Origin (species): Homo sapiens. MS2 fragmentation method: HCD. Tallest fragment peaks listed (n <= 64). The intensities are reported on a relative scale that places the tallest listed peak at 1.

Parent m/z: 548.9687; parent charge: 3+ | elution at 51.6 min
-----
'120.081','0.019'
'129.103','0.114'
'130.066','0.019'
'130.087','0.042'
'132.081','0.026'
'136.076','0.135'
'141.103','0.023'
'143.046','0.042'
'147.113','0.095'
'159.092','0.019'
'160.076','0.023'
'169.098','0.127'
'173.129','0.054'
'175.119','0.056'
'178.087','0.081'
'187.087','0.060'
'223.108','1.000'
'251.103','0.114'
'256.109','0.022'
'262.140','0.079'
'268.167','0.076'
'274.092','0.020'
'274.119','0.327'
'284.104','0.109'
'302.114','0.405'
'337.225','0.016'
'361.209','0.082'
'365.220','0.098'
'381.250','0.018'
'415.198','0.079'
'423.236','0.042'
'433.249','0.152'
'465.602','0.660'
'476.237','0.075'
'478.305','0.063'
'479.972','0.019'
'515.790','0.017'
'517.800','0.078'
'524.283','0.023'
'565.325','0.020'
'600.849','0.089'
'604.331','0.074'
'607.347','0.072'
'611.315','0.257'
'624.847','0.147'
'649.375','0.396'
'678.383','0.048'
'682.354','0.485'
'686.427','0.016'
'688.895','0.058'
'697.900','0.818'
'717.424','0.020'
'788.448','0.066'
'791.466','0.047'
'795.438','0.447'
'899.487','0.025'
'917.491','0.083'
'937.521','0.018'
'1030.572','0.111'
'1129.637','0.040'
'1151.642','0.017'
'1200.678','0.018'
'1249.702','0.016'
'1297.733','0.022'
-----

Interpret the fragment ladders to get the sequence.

Converting the precursor at m/z 548.9687 (3+) to neutral mass gives 1643.884 Da.

For the y series, read from the C-terminus and start from water plus a proton (19.018):
y1 147.113: +128.095 = K
y2 262.140: +115.027 = D
y3 361.209: +99.069 = V
y4 476.237: +115.028 = D
y5 604.331: +128.094 = K
y6 717.424: +113.093 = L/I
y7 788.448: +71.024 = A
y8 917.491: +129.043 = E
y9 1030.572: +113.081 = L/I
y10 1129.637: +99.065 = V
y11 1200.678: +71.041 = A
y12 1297.733: +97.055 = P
Final y -> MH+: 347.16 = a gap (residues unknown)

These steps get as far as <347.16>PAVLEALKDVDK, leaving the gaps open. L stands for leucine or isoleucine, which have the same mass.

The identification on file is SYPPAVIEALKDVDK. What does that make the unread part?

SYP accounts for the 347.16 gap (calc. 347.148).
Total: 1643.877 Da calculated, 1643.884 Da from the precursor.

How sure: secure
Explained peaks: y1 (147.113); y2 (262.140); y3 (361.209); y4 (476.237); y5 (604.331); y6 (717.424); y7 (788.448); y8 (917.491); y9 (1030.572); y9^2 (515.790); y10 (1129.637); y10^2 (565.325); y11 (1200.678); y11^2 (600.849); y12 (1297.733); y12^2 (649.375); y12^3 (433.249); y13^2 (697.900); y13^3 (465.602); b2 (251.103); y1-H2O (129.103); y1-NH3 (130.087); y8-H2O (899.487); y13-H2O^2 (688.895); b11-H2O (1151.642); a2 (223.108); int(PA-CO) (141.103); int(PA) (169.098); int(PAV) (268.167); int(PPAV) (365.220); int(PAVI) (381.250); int(PPAVI) (478.305); int(PPAVIE) (607.347); Y immonium (136.076)